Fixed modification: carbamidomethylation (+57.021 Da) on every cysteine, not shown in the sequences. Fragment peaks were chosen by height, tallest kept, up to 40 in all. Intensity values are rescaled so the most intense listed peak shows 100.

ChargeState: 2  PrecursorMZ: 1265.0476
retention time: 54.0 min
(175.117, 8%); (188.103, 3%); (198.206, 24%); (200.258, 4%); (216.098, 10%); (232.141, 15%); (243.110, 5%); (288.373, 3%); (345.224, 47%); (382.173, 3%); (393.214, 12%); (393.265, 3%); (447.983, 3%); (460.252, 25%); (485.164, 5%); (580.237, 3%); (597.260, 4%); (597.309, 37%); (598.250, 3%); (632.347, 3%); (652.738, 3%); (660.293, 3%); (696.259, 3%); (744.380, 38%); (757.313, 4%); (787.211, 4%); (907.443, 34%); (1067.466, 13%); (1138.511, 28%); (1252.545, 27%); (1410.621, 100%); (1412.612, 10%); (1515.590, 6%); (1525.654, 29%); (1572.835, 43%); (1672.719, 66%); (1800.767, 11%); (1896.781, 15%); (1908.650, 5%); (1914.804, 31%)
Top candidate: NTNDGLNQFDGTNACYFHDLGR - 0.99
Elemental formula: C106H153N33O38S | Calculated monoisotopic mass: 2528.0775 Da | Mass error: +1.2 ppm | Intensity explained: 78% | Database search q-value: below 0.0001
Fragment ions:
1410.621	y12
1672.719	y14
345.224	y3
744.380	y6
597.309	y5
907.443	y7
1914.804	y16
1525.654	y13
1138.511	y9
1252.545	y10
460.252	y4
232.141	y2
1067.466	y8
1800.767	y15
216.098	b2
175.117	y1
243.110	int NQ
485.164	b5-NH3
597.260	b6-H2O
188.103	a2
598.250	b6-NH3

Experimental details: Organism of origin: Schistosoma mansoni. Sample conditions: material: esophageal fragment; time: adult, 45 days after mouse infection. The proteins were cleaved with trypsin.